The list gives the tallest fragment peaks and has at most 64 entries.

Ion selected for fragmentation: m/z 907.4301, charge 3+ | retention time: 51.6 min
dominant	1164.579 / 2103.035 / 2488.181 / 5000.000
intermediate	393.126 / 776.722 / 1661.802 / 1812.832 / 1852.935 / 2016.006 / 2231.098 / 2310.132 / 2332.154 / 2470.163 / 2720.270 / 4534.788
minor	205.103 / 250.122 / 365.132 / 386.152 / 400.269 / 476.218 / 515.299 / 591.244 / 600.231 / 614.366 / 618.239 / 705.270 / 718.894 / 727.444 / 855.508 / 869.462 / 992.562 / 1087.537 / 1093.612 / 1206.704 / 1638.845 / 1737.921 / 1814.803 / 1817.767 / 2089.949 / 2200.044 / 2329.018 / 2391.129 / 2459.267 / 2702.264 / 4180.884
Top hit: TMC[Carbamidomethyl]PGATYDVSDESITHQLVDRPK
Match confidence: near certain
Modifications: carbamidomethylation on C3
Monoisotopic mass: 2719.2582 Da
Precursor error: +3.8 ppm
Bonds covered: 13 of 23
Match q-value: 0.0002
Precursor neutral mass: 2719.268 Da
Matched peaks: 400.269: y3, 515.299: y4, 614.366: y5, 727.444: y6, 855.508: y7, 992.562: y8, 1093.612: y9, 1206.704: y10, 2103.035: y18, 1087.537: y19 2+, 2231.098: y20, 1164.579: y21 2+, 776.722: y21 3+, 2488.181: y22, 393.126: b3, 618.239: b6, 2310.132: y21-H2O, 2470.163: y22-H2O, 600.231: b6-H2O, 205.103: a2, 365.132: a3, 2720.270: prec, 386.152: C[Carbamidomethyl]PGA internal

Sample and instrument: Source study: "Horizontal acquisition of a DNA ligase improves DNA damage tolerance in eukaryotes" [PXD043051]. Material from Adineta vaga was analysed. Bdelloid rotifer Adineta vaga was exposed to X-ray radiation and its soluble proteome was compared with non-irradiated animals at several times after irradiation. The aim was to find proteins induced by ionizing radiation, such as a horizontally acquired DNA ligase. Sample details: material: whole animal soluble protein extract. Protein digestion was performed with trypsin. Measured on timsTOF Pro.